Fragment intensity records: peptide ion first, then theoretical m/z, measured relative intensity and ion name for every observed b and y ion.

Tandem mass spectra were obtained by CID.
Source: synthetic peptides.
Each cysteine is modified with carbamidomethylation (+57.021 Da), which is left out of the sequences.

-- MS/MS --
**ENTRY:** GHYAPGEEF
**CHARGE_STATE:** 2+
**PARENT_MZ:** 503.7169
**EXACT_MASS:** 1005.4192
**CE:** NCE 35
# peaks
#1 166.086 (380) y1+
#2 195.088 (20) b2+
#3 295.129 (210) y2+
#4 356.656 (100) b7++
#5 358.151 (60) b3+
#6 421.177 (550) b8++
#7 424.171 (170) y3+
#8 429.188 (690) b4+
#9 475.206 (30) y8++
#10 481.193 (230) y4+
#11 526.241 (30) b5+
#12 578.246 (490) y5+
#13 583.262 (40) b6+
#14 649.283 (30) y6+
#15 712.305 (530) b7+
#16 841.348 (1000) b8+

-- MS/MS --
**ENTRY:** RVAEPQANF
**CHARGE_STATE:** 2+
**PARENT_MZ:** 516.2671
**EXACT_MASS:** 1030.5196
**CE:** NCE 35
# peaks
#1 166.086 (160) y1+
#2 228.632 (10) b4++
#3 256.177 (20) b2+
#4 277.158 (30) b5++
#5 280.129 (310) y2+
#6 327.214 (100) b3+
#7 341.188 (120) b6++
#8 351.166 (180) y3+
#9 376.706 (180) b7++
#10 433.728 (1000) b8++
#11 456.257 (850) b4+
#12 479.225 (30) y4+
#13 553.309 (120) b5+
#14 576.278 (630) y5+
#15 681.368 (350) b6+
#16 705.320 (80) y6+
#17 752.405 (570) b7+
#18 776.357 (40) y7+
#19 866.448 (330) b8+

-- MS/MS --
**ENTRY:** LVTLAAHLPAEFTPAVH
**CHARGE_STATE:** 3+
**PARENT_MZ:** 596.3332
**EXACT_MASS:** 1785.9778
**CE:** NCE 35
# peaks
#1 212.121 (10) y4++
#2 213.160 (110) b2+
#3 255.145 (10) y2+
#4 262.645 (20) y5++
#5 314.207 (40) b3+
#6 336.179 (50) y6++
#7 400.701 (40) y7++
#8 410.258 (10) b8++
#9 423.235 (430) y4+
#10 427.292 (20) b4+
#11 458.784 (40) b9++
#12 484.745 (280) y9++
#13 494.303 (40) b10++
#14 498.329 (40) b5+
#15 524.283 (230) y5+
#16 541.287 (50) y10++
#17 558.824 (220) b11++
#18 609.817 (30) y11++
#19 632.358 (280) b12++
#20 645.336 (100) y12++
#21 671.351 (270) y6+
#22 680.854 (280) y13++
#23 682.882 (410) b13++
#24 706.425 (20) b7+
#25 737.396 (160) y14++
#26 787.920 (1000) y15++
#27 800.394 (60) y7+
#28 816.461 (20) b16++
#29 819.509 (110) b8+
#30 837.454 (40) y16++
#31 871.431 (40) y8+
#32 968.484 (40) y9+
#33 987.599 (50) b10+
#34 1116.641 (70) b11+

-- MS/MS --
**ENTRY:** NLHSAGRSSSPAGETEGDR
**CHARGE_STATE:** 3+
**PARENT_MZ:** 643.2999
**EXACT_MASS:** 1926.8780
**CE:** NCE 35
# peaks
#1 347.167 (111) y3+
#2 365.193 (56) b3+
#3 452.225 (14) b4+
#4 455.728 (28) b9++
#5 466.209 (153) y9++
#6 476.210 (14) y4+
#7 499.244 (56) b10++
#8 509.725 (14) y10++
#9 577.258 (56) y5+
#10 583.289 (56) b12++
#11 611.800 (28) b13++
#12 676.321 (28) b14++
#13 703.319 (83) y14++
#14 706.300 (28) y6+
#15 738.837 (236) y15++
#16 763.322 (111) y7+
#17 782.353 (1000) y16++
#18 791.366 (28) b16++
#19 834.359 (42) y8+
#20 850.883 (486) y17++
#21 877.390 (69) b18++
#22 931.412 (83) y9+
#23 997.481 (42) b10+

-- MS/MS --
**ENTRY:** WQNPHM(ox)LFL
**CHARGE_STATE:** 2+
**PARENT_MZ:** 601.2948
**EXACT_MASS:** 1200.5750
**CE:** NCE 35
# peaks
#1 279.170 (180) y2+
#2 315.145 (460) b2+
#3 392.254 (30) y3+
#4 429.188 (140) b3+
#5 462.213 (100) b7++
#6 508.255 (50) y8++
#7 526.241 (80) b4+
#8 535.747 (1000) b8++
#9 539.290 (70) y4+
#10 663.300 (90) b5+
#11 676.349 (360) y5+
#12 773.401 (390) y6+
#13 810.335 (100) b6+
#14 887.444 (570) y7+
#15 923.419 (270) b7+
#16 1015.503 (30) y8+
#17 1070.488 (50) b8+

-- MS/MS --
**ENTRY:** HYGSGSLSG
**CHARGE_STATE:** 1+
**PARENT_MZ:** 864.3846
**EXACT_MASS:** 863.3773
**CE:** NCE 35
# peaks
#1 276.155 (10) y3+
#2 301.130 (210) b2+
#3 358.151 (30) b3+
#4 445.183 (60) b4+
#5 502.204 (100) b5+
#6 507.241 (20) y6+
#7 564.262 (310) y7+
#8 589.237 (160) b6+
#9 702.321 (1000) b7+
#10 727.326 (470) y8+
#11 789.353 (750) b8+

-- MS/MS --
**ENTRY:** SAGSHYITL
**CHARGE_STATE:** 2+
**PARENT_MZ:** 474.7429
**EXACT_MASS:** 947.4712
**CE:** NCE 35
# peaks
#1 159.076 (50) b2+
#2 233.150 (680) y2+
#3 346.234 (10) y3+
#4 395.708 (100) y7++
#5 409.196 (260) b8++
#6 431.227 (10) y8++
#7 440.189 (30) b5+
#8 509.297 (20) y4+
#9 603.252 (30) b6+
#10 716.336 (1000) b7+
#11 790.409 (240) y7+
#12 817.384 (670) b8+

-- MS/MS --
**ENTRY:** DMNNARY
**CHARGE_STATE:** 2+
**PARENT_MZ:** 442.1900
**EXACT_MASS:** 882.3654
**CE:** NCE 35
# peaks
#1 182.081 (240) y1+
#2 247.075 (290) b2+
#3 319.156 (70) y5++
#4 338.182 (160) y2+
#5 351.653 (110) b6++
#6 361.118 (120) b3+
#7 384.677 (100) y6++
#8 409.219 (240) y3+
#9 475.161 (90) b4+
#10 523.262 (360) y4+
#11 546.198 (70) b5+
#12 637.305 (1000) y5+
#13 702.299 (330) b6+

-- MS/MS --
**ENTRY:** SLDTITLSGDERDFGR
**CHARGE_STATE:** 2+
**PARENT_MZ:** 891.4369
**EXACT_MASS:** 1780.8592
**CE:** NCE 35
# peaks
#1 316.150 (20) b3+
#2 379.209 (460) y3+
#3 417.198 (40) b4+
#4 476.218 (30) y8++
#5 494.236 (100) y4+
#6 519.734 (10) y9++
#7 530.282 (20) b5+
#8 576.276 (20) y10++
#9 626.799 (50) y11++
#10 631.330 (30) b6+
#11 650.337 (80) y5+
#12 683.341 (30) y12++
#13 702.336 (10) b13++
#14 733.865 (1000) y13++
#15 744.414 (40) b7+
#16 779.379 (410) y6+
#17 791.379 (70) y14++
#18 831.446 (20) b8+
#19 847.921 (40) y15++
#20 951.428 (30) y8+
#21 1003.494 (50) b10+
#22 1038.460 (60) y9+
#23 1132.537 (10) b11+
#24 1151.544 (20) y10+
#25 1252.592 (30) y11+
#26 1288.638 (30) b12+
#27 1403.665 (640) b13+
#28 1550.733 (10) b14+
#29 1607.755 (40) b15+

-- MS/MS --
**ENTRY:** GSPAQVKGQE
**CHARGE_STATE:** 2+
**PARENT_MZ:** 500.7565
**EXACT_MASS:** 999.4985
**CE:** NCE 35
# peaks
#1 313.151 (20) b4+
#2 427.230 (40) b9++
#3 428.730 (1000) y8++
#4 441.209 (30) b5+
#5 461.235 (40) y4+
#6 540.278 (30) b6+
#7 560.304 (60) y5+
#8 668.373 (10) b7+
#9 688.362 (40) y6+
#10 759.400 (20) y7+
#11 853.453 (40) b9+
#12 856.452 (20) y8+

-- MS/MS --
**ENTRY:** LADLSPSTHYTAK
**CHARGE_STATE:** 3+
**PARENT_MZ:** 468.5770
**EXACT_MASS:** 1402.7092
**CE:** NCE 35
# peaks
#1 185.128 (70) b2+
#2 300.155 (40) b3+
#3 404.203 (20) y7++
#4 413.239 (30) b4+
#5 452.730 (160) y8++
#6 461.735 (40) b9++
#7 482.261 (10) y4+
#8 496.246 (150) y9++
#9 543.267 (20) b10++
#10 552.788 (70) y10++
#11 593.791 (10) b11++
#12 610.301 (1000) y11++
#13 619.320 (30) y5+
#14 629.309 (20) b12++
#15 645.820 (250) y12++
#16 904.452 (10) y8+

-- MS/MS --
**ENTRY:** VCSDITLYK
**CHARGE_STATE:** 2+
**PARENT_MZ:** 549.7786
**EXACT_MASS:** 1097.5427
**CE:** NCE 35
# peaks
#1 260.106 (150) b2+
#2 310.176 (40) y2+
#3 319.200 (20) y5++
#4 347.138 (30) b3+
#5 420.229 (20) y7++
#6 423.260 (40) y3+
#7 462.165 (60) b4+
#8 500.244 (250) y8++
#9 524.308 (100) y4+
#10 575.249 (30) b5+
#11 637.392 (70) y5+
#12 676.297 (30) b6+
#13 752.419 (70) y6+
#14 789.381 (20) b7+
#15 839.451 (1000) y7+
#16 952.444 (30) b8+
#17 999.482 (90) y8+

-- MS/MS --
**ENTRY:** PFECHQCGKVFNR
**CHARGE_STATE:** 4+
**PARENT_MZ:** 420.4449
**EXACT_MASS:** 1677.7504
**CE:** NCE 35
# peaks
#1 175.119 (20) y1+
#2 218.619 (30) y3++
#3 245.128 (60) b2+
#4 268.153 (50) y4++
#5 289.162 (60) y2+
#6 332.200 (10) y5++
#7 336.134 (50) b5++
#8 336.840 (40) y8+++
#9 360.711 (20) y6++
#10 374.171 (50) b3+
#11 382.526 (60) y9+++
#12 400.163 (80) b6++
#13 436.230 (450) y3+
#14 440.727 (100) y7++
#15 478.884 (150) y11+++
#16 480.179 (10) b7++
#17 504.756 (90) y8++
#18 508.689 (40) b8++
#19 527.906 (1000) y12+++
#20 534.202 (10) b4+
#21 535.299 (110) y4+
#22 573.285 (180) y9++
#23 622.271 (10) b10++
#24 653.301 (100) y10++
#25 671.261 (30) b5+
#26 717.822 (20) y11++

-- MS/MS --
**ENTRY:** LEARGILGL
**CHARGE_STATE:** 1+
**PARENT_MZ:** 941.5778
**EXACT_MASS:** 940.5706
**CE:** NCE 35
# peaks
#1 470.272 (50) b4+
#2 628.414 (10) y6+
#3 640.378 (20) b6+
#4 699.451 (1000) y7+
#5 753.462 (30) b7+
#6 810.483 (50) b8+
#7 828.494 (280) y8+